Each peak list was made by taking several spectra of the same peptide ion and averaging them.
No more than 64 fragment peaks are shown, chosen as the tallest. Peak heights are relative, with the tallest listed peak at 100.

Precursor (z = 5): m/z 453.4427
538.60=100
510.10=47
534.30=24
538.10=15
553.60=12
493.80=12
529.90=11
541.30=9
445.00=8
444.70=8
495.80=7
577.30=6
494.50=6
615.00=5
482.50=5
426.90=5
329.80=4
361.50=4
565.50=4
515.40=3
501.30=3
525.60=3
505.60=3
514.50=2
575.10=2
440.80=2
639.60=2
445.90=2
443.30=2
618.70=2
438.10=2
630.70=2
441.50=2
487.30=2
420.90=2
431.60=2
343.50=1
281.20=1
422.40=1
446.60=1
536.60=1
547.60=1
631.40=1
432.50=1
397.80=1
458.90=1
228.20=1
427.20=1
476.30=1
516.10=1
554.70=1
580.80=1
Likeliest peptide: LNGHLANVAHYSPPAPHLQAR
Posterior probability: 99%
Mods: none
Calculated mass: 2262.1770 Da
Share of listed intensity explained: 7%
Cleavages seen: 3 of 20
Protein match: 2-oxoadipate dehydrogenase complex component E1 (Dhtkd1, Q4KLP0)
Position in protein: 488-508
Assigned peaks: 493.80 y9 2+ | 553.60 y15 3+ | 514.50 b10 2+

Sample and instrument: Organism of origin: Rattus norvegicus. The data were collected using CID fragmentation. Fragment m/z values are accurate only to about 0.5.